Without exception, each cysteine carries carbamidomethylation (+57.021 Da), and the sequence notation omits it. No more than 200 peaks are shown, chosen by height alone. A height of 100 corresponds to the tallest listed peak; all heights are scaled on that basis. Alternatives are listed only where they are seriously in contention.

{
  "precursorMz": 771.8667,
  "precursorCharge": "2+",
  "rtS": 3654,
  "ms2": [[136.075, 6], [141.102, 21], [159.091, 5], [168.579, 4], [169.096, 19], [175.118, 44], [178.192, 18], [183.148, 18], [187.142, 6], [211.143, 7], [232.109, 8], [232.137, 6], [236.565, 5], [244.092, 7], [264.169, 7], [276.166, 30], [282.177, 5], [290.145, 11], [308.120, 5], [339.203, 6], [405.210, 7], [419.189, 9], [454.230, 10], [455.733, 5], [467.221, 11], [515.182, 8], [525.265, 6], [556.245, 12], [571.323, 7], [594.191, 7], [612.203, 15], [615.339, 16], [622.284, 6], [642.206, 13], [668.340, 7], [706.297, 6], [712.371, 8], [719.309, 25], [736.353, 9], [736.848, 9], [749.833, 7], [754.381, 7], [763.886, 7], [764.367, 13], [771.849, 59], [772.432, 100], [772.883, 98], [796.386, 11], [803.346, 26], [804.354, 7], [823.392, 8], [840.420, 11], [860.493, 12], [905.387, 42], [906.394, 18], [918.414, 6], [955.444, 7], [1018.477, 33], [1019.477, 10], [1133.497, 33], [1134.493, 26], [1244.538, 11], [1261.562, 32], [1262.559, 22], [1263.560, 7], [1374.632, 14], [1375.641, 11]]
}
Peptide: APIQDIWYHEDR
P(correct): 99%
Precursor mass error: -4.8 ppm
Matched intensity: 45%
Backbone bonds with an ion: 11 of 11
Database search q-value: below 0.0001
Source protein: Small ribosomal subunit protein mS23 (MRPS23, Q9Y3D9)
Organism: Homo sapiens
Observed mass: 1541.719 Da
Labelled peaks: 175.118 (y1), 905.387 (y6), 1133.497 (y8), 1018.477 (y7), 1261.562 (y9), 1134.493 (y8 iso1), 719.309 (y5), 1262.559 (y9 iso1), 141.102 (a2), 169.096 (b2), 906.394 (y6 iso1), 183.148 (internal PI-CO), 1374.632 (y10), 556.245 (y4), 1244.538 (y9-NH3), 290.145 (y2), 1375.641 (y10 iso1), 454.230 (internal PIQD), 1019.477 (y7 iso1), 419.189 (y3), 736.353 (y11++), 244.092 (internal QD), 264.169 (b3-H2O), 1263.560 (y9 iso2), 211.143 (internal PI), 339.203 (internal PIQ), 136.075 (Y immonium), 525.265 (b5), 282.177 (b3), 159.091 (W immonium)

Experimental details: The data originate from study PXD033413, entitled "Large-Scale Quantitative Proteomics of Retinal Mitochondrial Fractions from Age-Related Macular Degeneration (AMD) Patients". The sample was prepared from Homo sapiens. Experimental condition: material: retinal pigment epithelium, organelle-enriched fraction; clinical group: early AMD (Minnesota Grading System stage 2). The peptides result from digestion with trypsin. Mass spectrometer used: Orbitrap Fusion Lumos.